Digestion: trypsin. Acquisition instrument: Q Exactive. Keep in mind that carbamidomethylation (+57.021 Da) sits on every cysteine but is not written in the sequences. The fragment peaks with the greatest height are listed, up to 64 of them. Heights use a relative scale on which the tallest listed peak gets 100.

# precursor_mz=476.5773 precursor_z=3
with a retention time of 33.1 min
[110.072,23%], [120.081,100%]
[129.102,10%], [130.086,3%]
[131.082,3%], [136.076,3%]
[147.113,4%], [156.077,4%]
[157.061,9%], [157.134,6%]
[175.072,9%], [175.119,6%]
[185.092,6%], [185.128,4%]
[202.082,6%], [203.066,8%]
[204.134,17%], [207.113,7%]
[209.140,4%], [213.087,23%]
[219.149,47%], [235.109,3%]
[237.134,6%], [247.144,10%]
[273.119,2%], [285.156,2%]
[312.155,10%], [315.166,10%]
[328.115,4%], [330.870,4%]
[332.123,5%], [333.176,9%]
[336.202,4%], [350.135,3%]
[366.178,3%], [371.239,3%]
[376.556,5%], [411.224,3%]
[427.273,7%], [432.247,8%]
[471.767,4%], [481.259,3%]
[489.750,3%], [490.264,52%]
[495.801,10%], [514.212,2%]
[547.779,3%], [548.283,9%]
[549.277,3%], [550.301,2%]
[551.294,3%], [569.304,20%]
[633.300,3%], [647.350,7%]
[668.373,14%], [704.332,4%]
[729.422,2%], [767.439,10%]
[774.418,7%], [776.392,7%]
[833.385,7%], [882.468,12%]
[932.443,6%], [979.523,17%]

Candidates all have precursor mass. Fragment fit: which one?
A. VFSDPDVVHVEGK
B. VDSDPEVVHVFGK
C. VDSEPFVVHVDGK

VFSDPDVVHVEGK, labeled A. Ion types: b and y; matched: 14 for A, 3 for B and 2 for C.

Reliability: 99%
Fragment assignments:
y1: 147.113
y2: 204.134
y3: 333.176
y4: 432.247
y5: 569.304
y5^2: 285.156
y6: 668.373
y7: 767.439
y8: 882.468
y9: 979.523
y9^2: 490.264
y10^2: 547.779
b2: 247.144
b10^2: 548.283
y1-H2O: 129.102
y1-NH3: 130.086
y3-H2O: 315.166
y5-H2O: 551.294
y9-H2O^2: 481.259
a2: 219.149
int SD-CO: 175.072
int DP-CO: 185.092
int SD: 203.066
int FS-CO: 207.113
int VH-CO: 209.140
int DP: 213.087
int FS: 235.109
int VH: 237.134
int PDV: 312.155
int DPD: 328.115
int FSD-H2O: 332.123
int VVH: 336.202
int FSD: 350.135
int HVE: 366.178
int PDVV: 411.224
int PDVVHV: 647.350
imm H: 110.072
imm F: 120.081